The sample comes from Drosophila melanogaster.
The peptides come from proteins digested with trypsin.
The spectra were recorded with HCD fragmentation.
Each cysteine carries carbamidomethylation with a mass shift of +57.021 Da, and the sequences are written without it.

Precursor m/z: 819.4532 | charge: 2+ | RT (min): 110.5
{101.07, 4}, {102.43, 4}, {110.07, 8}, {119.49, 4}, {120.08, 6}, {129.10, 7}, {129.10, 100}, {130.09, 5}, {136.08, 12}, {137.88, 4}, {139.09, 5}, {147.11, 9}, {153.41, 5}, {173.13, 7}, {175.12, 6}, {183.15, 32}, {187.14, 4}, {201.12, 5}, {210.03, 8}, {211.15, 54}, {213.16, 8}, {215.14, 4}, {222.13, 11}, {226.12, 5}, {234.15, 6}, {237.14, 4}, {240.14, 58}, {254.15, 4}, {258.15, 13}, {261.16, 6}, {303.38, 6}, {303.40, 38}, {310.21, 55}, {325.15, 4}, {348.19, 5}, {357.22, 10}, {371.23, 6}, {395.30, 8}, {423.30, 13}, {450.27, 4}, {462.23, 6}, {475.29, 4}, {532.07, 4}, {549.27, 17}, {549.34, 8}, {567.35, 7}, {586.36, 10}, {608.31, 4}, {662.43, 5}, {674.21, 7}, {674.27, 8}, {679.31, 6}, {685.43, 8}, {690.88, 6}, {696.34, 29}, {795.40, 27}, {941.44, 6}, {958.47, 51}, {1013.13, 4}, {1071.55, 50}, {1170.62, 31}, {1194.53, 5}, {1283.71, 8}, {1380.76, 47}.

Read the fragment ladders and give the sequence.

Taking the precursor at m/z 819.4532 with its charge of 2+, we get a neutral mass of 1636.892 Da.

From a start of water plus a proton (19.018), the y ions read from the C-terminal end:
y1 147.11: +128.09 = K
y2 261.16: +114.05 = N
y3 348.19: +87.03 = S
y4 462.23: +114.04 = N
y5 549.27: +87.04 = S
y6 696.34: +147.07 = F
y7 795.40: +99.06 = V
y8 958.47: +163.07 = Y
y9 1071.55: +113.08 = L/I
y10 1170.62: +99.07 = V
y11 1283.71: +113.09 = L/I
y12 1380.76: +97.05 = P
From the final y ion to the whole peptide (MH+): 257.14 = a gap consistent with E + K, or R + T

From the N-terminus, the b series, with one proton (1.007) as its origin:
b2 258.15: +257.14 = a gap consistent with E + K, or R + T
b(n) 567.35: +309.20 = a stretch that the mass alone does not identify

Putting the steps together: {257.14}PLVLYVFSNSNK. This is not a full sequence. L stands for leucine or isoleucine, which have the same mass.

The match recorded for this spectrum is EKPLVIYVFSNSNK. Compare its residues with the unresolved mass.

- EK: calculated 257.138, observed 257.14
Peptide mass: 1636.882 Da (calculated).

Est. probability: 0.99
Peak annotations: 120.08 imm(F), 129.10 y1-H2O, 130.09 y1-NH3, 136.08 imm(Y), 147.11 y1, 183.15 int(PL-CO), 211.15 int(PL), 213.16 int(LV), 240.14 b2-H2O, 258.15 b2, 261.16 y2, 310.21 int(PLV), 348.19 y3, 423.30 int(PLVI), 450.27 b4-H2O, 462.23 y4, 475.29 int(VIYV), 549.27 y5, 549.34 b5-H2O, 567.35 b5, 586.36 int(PLVIY), 662.43 b6-H2O, 679.31 y6-NH3, 685.43 int(PLVIYV), 690.88 y12++, 696.34 y6, 795.40 y7, 941.44 y8-NH3, 958.47 y8, 1071.55 y9, 1170.62 y10, 1283.71 y11, 1380.76 y12